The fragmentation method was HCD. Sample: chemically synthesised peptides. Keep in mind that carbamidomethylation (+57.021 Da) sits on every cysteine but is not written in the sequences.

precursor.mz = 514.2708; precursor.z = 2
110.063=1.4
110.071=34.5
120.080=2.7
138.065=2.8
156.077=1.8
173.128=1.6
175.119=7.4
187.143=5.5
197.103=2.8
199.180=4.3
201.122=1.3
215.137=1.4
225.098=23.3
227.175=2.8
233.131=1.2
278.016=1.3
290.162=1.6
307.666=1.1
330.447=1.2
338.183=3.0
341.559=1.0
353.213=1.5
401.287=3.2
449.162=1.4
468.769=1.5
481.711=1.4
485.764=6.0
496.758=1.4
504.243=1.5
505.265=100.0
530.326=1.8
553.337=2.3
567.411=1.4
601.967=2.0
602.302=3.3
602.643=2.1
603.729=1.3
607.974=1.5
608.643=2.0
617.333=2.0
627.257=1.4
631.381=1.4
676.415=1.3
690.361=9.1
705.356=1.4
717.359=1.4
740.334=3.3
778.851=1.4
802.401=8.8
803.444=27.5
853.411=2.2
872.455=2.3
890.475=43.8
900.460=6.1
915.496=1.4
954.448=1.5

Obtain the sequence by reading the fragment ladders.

The precursor m/z of 514.2708 at charge 2+ translates to a neutral mass of 1026.527 Da.

From the C-terminus, the y series, with water plus one proton (19.018) as its origin:
y1 175.119: +156.101 = R
y3 401.287: +226.168 = a gap consistent with L/I + L/I
y4 530.326: +129.039 = E
y5 690.361: +160.035 = C(+57.02)
y6 803.444: +113.083 = L/I
y7 890.475: +87.031 = S
Interval from the last y ion to the full peptide (MH+): 137.06 = H

b ions, from the N-terminus, starting at a proton (1.007):
b2 225.098: +224.091 = a gap that fits H + S (order open)
b3 338.183: +113.085 = L/I
b5 627.257: +289.074 = a gap that fits C(+57.02) + E (order open)
b6 740.334: +113.077 = L/I
MH+ minus water minus the last b ion: 269.19 = a gap that fits L/I + R (order open)

b 740.334 plus y 175.119 differs from the neutral mass plus two protons by 113.09 = L/I

matched_peptide = HSLCELLR; calculated_mass = 1026.528 Da. The mass differences alone cannot distinguish L from I.

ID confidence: secure, 99%
Fragment assignments:
| m/z | ion |
|---|---|
| 110.071 | imm(H) |
| 173.128 | internal-SL-CO |
| 175.119 | y1 |
| 197.103 | a2 |
| 199.180 | internal-LL-CO |
| 201.122 | internal-SL |
| 225.098 | b2 |
| 227.175 | internal-LL |
| 338.183 | b3 |
| 401.287 | y3 |
| 505.265 | prec-H2O++ |
| 530.326 | y4 |
| 627.257 | b5 |
| 690.361 | y5 |
| 740.334 | b6 |
| 803.444 | y6 |
| 890.475 | y7 |